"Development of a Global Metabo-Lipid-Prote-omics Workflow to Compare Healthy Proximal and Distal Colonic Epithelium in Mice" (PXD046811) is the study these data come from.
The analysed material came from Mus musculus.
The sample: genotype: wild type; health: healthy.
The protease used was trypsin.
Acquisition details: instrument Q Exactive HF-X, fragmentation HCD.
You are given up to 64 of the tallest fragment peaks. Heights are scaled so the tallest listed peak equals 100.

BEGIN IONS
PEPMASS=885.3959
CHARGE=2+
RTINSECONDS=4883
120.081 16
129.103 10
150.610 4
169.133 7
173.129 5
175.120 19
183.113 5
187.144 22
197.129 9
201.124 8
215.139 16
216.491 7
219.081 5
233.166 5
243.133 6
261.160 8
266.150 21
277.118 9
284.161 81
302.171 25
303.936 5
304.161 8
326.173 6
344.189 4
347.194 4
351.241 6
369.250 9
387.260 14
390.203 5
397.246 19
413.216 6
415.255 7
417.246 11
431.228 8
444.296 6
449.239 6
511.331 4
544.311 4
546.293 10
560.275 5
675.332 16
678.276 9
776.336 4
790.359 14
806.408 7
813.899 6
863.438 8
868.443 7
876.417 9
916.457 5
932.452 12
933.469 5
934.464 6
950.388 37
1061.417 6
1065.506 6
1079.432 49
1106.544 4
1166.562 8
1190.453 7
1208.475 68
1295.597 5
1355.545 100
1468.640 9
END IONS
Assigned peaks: y(1)+ 175.120, y(2)+ 304.161, y(3)+ 417.246, y(4)+ 546.293, y(5)+ 675.332, y(6)+ 790.359, y(7)+ 950.388, y(8)+ 1079.432, y(9)+ 1208.475, y(10)+ 1355.545, y(10)++ 678.276, y(11)+ 1468.640, b(2)+ 201.124, b(3)+ 302.171, b(4)+ 415.255, y(8)-H2O+ 1061.417, y(12)-H2O++ 776.336, b(2)-H2O+ 183.113, b(3)-H2O+ 284.161, b(4)-H2O+ 397.246, b(5)-H2O+ 544.311, a(2)+ 173.129, a(4)+ 387.260, internal TI-CO 187.144, internal TI-H2O 197.129, internal TI 215.139, internal IF-CO 233.166, internal EL 243.133, internal IF 261.160, internal FE 277.118, internal IFE 390.203, internal STIF 449.239, immonium F 120.081
Proposed peptide: LSTIFEEC[Carbamidomethyl]DEELER
How sure: very high, 99%
Modifications: carbamidomethylation on C8
Error: -3.0 ppm
Matched intensity: 75%
Bonds covered: 12 of 13
Measured neutral mass: 1768.777 Da
Residues whose order the peaks leave open: L1-S2